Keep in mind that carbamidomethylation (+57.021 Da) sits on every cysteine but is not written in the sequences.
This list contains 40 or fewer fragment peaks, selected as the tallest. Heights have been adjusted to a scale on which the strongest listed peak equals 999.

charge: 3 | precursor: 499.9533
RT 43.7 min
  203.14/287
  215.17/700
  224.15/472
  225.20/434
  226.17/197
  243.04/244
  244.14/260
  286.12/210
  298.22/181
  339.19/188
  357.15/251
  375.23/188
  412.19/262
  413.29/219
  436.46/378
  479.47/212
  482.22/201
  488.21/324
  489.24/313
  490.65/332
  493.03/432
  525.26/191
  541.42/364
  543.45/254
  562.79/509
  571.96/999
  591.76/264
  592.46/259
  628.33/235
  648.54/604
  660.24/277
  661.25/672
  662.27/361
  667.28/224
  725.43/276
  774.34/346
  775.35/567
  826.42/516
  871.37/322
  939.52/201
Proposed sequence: ELIGTIGFHALAQK - 0.90
Modified residues: none; Molecular formula: C69H112N18O19; Monoisotopic mass: 1496.8351 Da; Backbone bonds with an ion: 6 of 13; Protein match: Uncharacterized N-acetyltransferase YoaA (yoaA, O34569); Location: 75-88; Species: Bacillus subtilis; Measured neutral mass: 1496.838 Da
Assignments: y6 667.28; y8 871.37; y8(2+) 436.46; y9(2+) 493.03; y10(2+) 543.45; y11(2+) 571.96; y12(2+) 628.33; b2 243.04; a2 215.17

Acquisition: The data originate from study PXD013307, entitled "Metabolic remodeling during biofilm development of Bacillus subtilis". organism=Bacillus subtilis subsp. subtilis NCIB 3610 = ATCC 6051 = DSM 10. Conditions of this sample: strain: NCIB 3610; material: pellicle biofilm cells; time: 32 h. Digestion was done with trypsin. Peptide fragmentation: HCD. Fragment masses are of low resolution, good to about 0.5 m/z.